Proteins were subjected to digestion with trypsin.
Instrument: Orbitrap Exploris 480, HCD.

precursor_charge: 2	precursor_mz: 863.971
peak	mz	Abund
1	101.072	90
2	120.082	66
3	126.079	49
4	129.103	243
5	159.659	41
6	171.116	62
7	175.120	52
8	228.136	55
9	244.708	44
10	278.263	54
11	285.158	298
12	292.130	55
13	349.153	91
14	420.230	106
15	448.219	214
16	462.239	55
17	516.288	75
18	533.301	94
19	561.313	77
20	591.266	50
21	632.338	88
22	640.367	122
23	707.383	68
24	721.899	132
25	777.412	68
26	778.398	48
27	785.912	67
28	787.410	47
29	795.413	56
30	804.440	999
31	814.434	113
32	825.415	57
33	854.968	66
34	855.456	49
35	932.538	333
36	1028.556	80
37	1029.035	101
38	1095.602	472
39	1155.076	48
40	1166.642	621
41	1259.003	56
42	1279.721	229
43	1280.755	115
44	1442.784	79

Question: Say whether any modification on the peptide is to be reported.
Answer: No, there is none to report.

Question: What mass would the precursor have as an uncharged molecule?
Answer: It comes to 1725.927 Da, via (m/z − 1.00728) × 2.

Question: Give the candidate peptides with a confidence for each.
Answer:
#1 VGQYIAYKPTAFAAAR	0.99

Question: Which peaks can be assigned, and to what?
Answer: 175.120 = y1, 707.383 = y7, 804.440 = y8, 932.538 = y9, 1095.602 = y10, 1166.642 = y11, 1279.721 = y12, 640.367 = y12^2, 1442.784 = y13, 721.899 = y13^2, 785.912 = y14^2, 814.434 = y15^2, 285.158 = b3, 448.219 = b4, 561.313 = b5, 632.338 = b6, 795.413 = b7, 787.410 = y8-NH3, 777.412 = y14-NH3^2, 129.103 = a2, 854.968 = precursor-H2O^2, 855.456 = precursor-NH3^2, 292.130 = internal QY, 349.153 = internal GQY, 462.239 = internal GQYI, 101.072 = imm(Q), 120.082 = imm(F)